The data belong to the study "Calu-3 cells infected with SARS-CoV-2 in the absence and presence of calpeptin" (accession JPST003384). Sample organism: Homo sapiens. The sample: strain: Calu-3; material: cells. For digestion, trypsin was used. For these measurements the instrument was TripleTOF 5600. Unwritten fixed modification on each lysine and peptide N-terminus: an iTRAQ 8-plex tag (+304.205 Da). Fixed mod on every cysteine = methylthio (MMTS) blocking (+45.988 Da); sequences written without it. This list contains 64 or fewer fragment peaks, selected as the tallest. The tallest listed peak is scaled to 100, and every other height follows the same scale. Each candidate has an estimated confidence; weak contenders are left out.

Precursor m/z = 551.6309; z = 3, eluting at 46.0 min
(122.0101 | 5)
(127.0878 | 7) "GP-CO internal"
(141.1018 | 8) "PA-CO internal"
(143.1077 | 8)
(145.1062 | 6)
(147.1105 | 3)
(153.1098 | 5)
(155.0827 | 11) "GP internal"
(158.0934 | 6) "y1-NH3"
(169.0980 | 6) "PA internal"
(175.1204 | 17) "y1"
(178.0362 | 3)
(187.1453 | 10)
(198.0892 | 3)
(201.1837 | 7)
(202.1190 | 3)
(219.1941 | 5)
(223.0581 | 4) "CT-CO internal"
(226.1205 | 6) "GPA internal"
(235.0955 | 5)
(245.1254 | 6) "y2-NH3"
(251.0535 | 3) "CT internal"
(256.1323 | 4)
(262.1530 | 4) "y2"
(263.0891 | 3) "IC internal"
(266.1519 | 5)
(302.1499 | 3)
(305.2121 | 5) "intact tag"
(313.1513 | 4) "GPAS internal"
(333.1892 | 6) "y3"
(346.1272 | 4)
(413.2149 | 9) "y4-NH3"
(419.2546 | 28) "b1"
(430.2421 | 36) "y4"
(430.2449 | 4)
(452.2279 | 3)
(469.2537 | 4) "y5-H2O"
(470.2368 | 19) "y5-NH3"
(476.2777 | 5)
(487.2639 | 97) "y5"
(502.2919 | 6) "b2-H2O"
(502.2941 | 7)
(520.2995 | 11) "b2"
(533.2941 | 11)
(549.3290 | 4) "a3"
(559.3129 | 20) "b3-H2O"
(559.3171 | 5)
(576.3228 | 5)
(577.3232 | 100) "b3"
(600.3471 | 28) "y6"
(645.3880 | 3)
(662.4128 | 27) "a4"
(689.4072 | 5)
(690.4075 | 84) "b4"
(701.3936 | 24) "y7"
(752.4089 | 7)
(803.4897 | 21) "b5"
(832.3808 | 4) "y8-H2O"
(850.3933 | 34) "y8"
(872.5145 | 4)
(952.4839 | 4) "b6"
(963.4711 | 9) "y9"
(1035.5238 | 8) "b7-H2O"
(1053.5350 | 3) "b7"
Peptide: NTGIICTIGPASR - firm, 99%
Error: +1.0 ppm | Share of listed intensity explained: 83% | Backbone bonds with an ion: 12 of 12 | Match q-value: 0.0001 | Source protein: Pyruvate kinase PKM (PKM, P14618) | Location: 44-56